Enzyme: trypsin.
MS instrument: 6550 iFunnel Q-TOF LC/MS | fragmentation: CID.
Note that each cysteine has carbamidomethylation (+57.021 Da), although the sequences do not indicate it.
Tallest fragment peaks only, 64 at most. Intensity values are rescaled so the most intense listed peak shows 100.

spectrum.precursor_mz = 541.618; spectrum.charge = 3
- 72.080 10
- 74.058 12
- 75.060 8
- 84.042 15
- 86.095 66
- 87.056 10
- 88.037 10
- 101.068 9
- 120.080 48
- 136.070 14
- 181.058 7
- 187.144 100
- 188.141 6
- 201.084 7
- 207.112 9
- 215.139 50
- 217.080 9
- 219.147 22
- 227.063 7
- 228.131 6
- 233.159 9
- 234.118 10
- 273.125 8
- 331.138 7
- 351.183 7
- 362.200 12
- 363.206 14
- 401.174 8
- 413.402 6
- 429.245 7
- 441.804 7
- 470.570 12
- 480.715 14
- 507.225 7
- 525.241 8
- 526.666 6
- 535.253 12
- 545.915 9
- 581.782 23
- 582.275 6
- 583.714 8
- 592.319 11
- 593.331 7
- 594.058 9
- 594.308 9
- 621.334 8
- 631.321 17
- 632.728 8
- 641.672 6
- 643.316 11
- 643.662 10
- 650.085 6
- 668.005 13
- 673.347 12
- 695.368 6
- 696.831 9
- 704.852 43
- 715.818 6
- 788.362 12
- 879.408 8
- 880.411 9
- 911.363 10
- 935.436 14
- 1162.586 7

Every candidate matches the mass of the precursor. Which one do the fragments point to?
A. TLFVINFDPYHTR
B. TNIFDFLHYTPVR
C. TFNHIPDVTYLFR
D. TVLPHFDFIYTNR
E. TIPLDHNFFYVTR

Pick A, TLFVINFDPYHTR.

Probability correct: 99%
Matched peaks: 187.144 is a2 | 86.095 is immonium L/I | 215.139 is b2 | 120.080 is immonium F | 704.852 is y11²⁺ | 581.782 is y9²⁺ | 631.321 is y10²⁺ | 935.436 is y7 | 673.347 is y5 | 788.362 is y6 | 72.080 is immonium V | 87.056 is immonium N | 525.241 is y8²⁺ | 1162.586 is y9